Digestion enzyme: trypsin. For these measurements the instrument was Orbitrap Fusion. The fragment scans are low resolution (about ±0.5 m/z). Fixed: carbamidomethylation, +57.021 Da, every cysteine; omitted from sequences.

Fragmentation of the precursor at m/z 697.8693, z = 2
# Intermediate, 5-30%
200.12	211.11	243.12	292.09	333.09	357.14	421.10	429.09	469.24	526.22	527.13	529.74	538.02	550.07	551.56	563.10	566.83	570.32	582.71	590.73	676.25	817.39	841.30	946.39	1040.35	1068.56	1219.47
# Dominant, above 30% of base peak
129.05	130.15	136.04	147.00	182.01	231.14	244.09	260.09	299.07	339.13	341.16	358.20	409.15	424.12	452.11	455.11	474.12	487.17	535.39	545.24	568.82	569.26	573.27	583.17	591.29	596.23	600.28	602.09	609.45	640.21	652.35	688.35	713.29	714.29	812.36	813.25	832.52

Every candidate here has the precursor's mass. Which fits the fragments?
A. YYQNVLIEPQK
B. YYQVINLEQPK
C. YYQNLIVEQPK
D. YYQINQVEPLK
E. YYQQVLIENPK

Best fit: E
How many b and y ions does each candidate match? 4 for A, 6 for B, 8 for C, 6 for D and 11 for E.

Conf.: high, 99%
Matched peaks: 129.05 y1-H2O; 147.00 y1; 244.09 y2; 299.07 a2; 357.14 y6++; 358.20 y3; 455.11 b3; 469.24 y4-H2O; 487.17 y4; 583.17 b4; 600.28 y5; 713.29 y6; 714.29 y6 isotope; 812.36 y7; 813.25 y7 isotope; 1068.56 y9